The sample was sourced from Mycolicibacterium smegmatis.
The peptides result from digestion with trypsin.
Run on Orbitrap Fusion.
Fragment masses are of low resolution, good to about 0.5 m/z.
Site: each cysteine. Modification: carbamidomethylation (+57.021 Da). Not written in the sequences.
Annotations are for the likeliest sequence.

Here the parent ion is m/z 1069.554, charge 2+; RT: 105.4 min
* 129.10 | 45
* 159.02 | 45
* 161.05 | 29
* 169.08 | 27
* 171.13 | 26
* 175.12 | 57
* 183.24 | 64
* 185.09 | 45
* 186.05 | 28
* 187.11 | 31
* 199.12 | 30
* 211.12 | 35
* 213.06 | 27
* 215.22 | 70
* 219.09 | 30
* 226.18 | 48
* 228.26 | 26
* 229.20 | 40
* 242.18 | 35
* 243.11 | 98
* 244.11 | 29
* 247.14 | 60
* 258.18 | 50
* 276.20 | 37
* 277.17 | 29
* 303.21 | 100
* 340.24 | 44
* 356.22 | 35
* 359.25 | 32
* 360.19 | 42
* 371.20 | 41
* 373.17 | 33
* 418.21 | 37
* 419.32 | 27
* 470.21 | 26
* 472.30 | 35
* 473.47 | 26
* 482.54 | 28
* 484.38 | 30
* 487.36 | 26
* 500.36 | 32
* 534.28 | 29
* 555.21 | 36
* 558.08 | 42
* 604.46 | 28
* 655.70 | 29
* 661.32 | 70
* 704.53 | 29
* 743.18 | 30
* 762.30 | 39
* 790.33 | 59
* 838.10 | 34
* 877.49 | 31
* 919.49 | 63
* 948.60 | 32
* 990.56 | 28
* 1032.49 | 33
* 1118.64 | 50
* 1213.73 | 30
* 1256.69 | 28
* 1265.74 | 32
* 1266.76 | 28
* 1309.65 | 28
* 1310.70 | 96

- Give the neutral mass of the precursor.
  2137.093 Da; that is (m/z − 1.00728) times 2.

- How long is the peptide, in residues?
  17 residues in total.

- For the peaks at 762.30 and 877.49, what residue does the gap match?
  The interval measures 115.19 and matches aspartate (D), residue mass 115.03.

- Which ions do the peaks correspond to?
  175.12 -> y1+ | 276.20 -> y2+ | 534.28 -> y4+ | 762.30 -> y6+ | 877.49 -> y7+ | 990.56 -> y8+ | 1118.64 -> y9+ | 1265.74 -> y10+ | 948.60 -> y15++ | 243.11 -> b2+ | 356.22 -> b3+ | 484.38 -> b4+ | 215.22 -> a2+ | 1266.76 -> y10+ M+1

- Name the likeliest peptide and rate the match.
  1. ELLQEFLFKLDLDEETR [0.99]